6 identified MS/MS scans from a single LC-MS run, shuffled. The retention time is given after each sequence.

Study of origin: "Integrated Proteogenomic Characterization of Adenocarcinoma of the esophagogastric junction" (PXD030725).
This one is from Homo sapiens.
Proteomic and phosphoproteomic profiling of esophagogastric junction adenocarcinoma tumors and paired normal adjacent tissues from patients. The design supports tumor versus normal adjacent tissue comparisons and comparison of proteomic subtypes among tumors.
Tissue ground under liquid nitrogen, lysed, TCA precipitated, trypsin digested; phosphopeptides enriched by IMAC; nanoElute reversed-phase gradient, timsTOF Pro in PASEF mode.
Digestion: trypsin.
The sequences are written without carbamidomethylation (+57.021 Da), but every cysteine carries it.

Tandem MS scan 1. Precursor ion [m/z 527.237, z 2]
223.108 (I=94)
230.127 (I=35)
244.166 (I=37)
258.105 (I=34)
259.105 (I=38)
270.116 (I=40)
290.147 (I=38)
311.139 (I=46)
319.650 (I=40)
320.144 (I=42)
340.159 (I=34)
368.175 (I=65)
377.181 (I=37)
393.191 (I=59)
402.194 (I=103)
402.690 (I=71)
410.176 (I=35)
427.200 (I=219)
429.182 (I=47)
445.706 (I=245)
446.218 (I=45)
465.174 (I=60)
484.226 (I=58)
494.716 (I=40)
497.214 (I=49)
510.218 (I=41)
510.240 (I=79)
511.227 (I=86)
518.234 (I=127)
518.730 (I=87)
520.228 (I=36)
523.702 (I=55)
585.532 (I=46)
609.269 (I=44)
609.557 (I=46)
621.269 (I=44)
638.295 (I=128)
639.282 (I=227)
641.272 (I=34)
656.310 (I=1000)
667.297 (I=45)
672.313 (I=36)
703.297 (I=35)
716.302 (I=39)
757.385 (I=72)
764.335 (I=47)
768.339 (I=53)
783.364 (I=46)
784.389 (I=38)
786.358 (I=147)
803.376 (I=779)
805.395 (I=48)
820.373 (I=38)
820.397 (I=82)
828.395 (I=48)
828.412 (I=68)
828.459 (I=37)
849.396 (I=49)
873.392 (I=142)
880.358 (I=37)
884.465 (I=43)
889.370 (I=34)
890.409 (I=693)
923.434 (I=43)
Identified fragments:
- a2, 223.108
- y2, 290.147
- y5-H2O 2+, 319.650
- y5-NH3 2+, 320.144
- FQT internal, 377.181
- y6-H2O 2+, 393.191
- y6 2+, 402.194
- y3-NH3, 410.176
- y3, 427.200
- y7 2+, 445.706
- y4-H2O, 510.240
- y4-NH3, 511.227
- prec-H2O 2+, 518.234
- prec-NH3 2+, 518.730
- b5-H2O, 609.269
- y5-H2O, 638.295
- y5-NH3, 639.282
- y5, 656.310
- b6, 764.335
- y6-NH3, 786.358
- y6, 803.376
- y7-NH3, 873.392
- y7, 890.409
Proposed sequence: YSFQTHDR
Est. probability: 99%
Elution time: 10.6 minutes

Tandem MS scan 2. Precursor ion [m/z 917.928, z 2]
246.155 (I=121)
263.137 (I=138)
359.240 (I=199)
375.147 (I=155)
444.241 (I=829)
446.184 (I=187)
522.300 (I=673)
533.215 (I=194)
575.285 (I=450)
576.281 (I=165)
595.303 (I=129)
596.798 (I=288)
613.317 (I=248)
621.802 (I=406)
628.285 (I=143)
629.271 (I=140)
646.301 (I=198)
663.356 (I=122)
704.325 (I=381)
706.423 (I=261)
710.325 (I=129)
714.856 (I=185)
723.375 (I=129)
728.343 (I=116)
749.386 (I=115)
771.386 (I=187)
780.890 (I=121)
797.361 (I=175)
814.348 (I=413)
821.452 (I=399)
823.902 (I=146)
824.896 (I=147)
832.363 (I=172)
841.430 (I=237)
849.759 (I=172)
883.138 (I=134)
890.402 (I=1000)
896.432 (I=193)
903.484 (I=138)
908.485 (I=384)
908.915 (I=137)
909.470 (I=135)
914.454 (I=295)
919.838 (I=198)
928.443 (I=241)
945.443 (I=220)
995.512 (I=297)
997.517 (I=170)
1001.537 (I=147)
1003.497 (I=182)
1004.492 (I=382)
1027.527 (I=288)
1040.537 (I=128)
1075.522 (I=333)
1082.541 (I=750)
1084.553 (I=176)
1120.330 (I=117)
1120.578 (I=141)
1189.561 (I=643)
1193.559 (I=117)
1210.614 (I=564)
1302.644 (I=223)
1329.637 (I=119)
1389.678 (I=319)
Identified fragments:
- b3, 375.147
- y4, 444.241
- b4, 446.184
- b5, 533.215
- y5, 575.285
- b6-H2O, 628.285
- b6, 646.301
- y6, 704.325
- b8-H2O, 814.348
- y14 2+, 823.902
- b8, 832.363
- y7, 890.402
- prec-H2O 2+, 908.915
- b9, 945.443
- y8, 1003.497
- y10, 1189.561
- y11, 1302.644
- y12, 1389.678
Proposed sequence: GMWASLDALWEMPAEK
Est. probability: 99%
Likely co-fragmented peptide: VSPETVDSVIMGNVLQSSSDAIYLAR (3+), giving y2 246.155, y3 359.240, y4 522.300, b6 613.317, y6 706.423, b7 728.343, y7 821.452, y8 908.485, y9 995.512, b10 1027.527, y10 1082.541, b13 1329.637
Elution time: 83.5 minutes

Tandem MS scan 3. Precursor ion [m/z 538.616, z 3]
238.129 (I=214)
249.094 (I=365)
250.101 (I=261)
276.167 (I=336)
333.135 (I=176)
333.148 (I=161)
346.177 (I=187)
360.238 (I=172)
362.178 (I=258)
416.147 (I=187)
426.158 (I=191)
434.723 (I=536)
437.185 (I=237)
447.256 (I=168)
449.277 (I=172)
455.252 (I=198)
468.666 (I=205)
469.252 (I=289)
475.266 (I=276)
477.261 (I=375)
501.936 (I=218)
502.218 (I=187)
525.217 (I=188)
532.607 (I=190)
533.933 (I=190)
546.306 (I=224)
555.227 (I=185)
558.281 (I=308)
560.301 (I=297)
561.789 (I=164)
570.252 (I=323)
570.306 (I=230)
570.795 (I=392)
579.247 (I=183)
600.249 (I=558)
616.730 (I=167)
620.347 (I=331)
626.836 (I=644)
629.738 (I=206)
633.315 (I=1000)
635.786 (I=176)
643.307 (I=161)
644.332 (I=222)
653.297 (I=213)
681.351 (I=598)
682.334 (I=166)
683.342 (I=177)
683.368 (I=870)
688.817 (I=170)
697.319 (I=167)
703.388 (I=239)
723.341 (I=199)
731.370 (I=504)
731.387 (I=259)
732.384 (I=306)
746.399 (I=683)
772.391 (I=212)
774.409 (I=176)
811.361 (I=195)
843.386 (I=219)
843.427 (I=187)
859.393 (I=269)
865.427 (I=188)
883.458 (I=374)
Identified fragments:
- b2, 249.094
- y2, 276.167
- b3, 362.178
- b8 2+, 434.723
- b4, 475.266
- y4-H2O, 502.218
- prec-H2O 3+, 532.607
- b5, 546.306
- y10-NH3 2+, 561.789
- y11 2+, 626.836
- y5, 633.315
- y12 2+, 683.368
- a7, 703.388
- b7, 731.387
- y6, 746.399
- y7, 883.458
Proposed sequence: [Gln->pyro-Glu]-QHIIAGQHILEDTR
Est. probability: 99%
Elution time: 36.4 minutes

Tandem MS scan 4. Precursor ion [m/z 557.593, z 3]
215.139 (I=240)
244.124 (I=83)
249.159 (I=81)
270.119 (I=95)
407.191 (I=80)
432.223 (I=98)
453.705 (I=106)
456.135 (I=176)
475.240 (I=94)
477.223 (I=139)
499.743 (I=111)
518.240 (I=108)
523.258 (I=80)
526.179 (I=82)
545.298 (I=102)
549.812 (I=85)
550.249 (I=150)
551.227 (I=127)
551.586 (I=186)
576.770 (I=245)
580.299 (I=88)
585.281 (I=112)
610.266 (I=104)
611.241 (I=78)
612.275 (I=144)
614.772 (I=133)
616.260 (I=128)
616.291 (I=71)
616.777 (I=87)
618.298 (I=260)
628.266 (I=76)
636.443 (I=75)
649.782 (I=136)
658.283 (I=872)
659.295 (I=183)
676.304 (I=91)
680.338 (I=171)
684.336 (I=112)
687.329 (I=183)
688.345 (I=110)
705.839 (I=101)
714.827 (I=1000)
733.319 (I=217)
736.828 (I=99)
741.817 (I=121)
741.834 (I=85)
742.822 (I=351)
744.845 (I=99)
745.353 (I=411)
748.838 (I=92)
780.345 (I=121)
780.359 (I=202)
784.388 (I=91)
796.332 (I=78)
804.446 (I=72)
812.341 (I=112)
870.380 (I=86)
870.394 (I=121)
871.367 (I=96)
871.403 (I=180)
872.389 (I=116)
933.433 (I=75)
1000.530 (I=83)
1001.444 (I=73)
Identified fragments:
- a2, 215.139
- y3, 432.223
- y7 2+, 499.743
- b9-H2O 2+, 518.240
- prec-H2O 3+, 551.586
- y9 2+, 614.772
- y4, 618.298
- y10-NH3 2+, 649.782
- y10 2+, 658.283
- b11-NH3 2+, 676.304
- y11 2+, 714.827
- y5, 733.319
- b12 2+, 748.838
- b7-NH3, 784.388
- y6, 870.380
Proposed sequence: EILSDDKHDWEQR
Est. probability: 99%
Elution time: 20.6 minutes

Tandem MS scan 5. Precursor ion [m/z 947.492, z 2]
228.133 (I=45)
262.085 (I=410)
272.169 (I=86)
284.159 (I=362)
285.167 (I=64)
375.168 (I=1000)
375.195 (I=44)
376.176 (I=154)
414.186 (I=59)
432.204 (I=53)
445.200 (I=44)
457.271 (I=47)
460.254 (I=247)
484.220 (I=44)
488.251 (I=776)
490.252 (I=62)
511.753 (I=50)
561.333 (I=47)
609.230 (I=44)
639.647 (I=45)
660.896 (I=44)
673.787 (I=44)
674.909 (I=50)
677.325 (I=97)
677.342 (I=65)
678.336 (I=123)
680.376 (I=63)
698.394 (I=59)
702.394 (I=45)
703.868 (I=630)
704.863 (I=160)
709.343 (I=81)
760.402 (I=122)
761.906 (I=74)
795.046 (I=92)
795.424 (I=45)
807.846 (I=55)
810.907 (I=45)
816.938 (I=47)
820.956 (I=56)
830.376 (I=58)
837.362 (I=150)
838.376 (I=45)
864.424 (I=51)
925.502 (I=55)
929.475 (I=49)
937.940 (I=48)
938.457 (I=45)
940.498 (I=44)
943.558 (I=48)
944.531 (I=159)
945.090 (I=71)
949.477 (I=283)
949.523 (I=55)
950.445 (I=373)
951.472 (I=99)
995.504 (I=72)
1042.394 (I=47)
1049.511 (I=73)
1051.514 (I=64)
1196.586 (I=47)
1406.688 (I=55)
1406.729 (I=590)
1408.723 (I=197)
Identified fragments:
- b2, 262.085
- y2, 272.169
- b3, 375.168
- a4, 460.254
- b4, 488.251
- y5, 677.342
- b6-H2O, 680.376
- b6, 698.394
- y11 2+, 703.868
- y12 2+, 760.402
- y13 2+, 816.938
- y6, 837.362
- b8, 944.531
- y7, 950.445
- y8, 1049.511
- y9, 1196.586
- y11, 1406.729
Proposed sequence: TCLIPLFVLCNYQPR
Est. probability: 99%
Elution time: 83.8 minutes

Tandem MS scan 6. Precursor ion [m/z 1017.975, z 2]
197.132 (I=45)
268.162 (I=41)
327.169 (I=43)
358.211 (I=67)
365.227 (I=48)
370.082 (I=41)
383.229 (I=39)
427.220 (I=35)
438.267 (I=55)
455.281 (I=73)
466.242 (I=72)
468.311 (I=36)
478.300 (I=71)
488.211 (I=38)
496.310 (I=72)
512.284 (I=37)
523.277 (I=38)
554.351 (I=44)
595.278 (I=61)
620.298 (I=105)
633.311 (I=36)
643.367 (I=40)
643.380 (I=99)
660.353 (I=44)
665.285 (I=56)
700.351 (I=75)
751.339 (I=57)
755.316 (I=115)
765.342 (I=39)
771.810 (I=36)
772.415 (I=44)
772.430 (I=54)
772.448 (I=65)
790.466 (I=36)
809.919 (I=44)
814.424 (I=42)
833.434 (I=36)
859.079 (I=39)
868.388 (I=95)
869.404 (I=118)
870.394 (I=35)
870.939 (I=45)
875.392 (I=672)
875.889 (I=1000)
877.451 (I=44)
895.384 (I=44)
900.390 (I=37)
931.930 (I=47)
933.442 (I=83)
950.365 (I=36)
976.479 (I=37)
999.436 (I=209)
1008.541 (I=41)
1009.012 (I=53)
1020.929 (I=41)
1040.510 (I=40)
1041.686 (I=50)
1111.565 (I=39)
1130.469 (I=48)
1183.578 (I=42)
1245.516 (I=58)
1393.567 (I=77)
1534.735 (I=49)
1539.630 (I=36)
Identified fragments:
- b3-H2O, 268.162
- PIF internal, 358.211
- b4, 383.229
- y3, 466.242
- b5-H2O, 478.300
- b5, 496.310
- y4, 595.278
- b6, 643.380
- y5, 755.316
- b7-H2O, 772.448
- y6, 868.388
- y13 2+, 875.392
- y13 2+ M+1, 875.889
- y14 2+, 931.930
- y7, 999.436
- y8, 1130.469
- y9, 1245.516
- y11, 1539.630
Proposed sequence: ATIPIFFDMMLCEYQR
Est. probability: 99%
Elution time: 86.8 minutes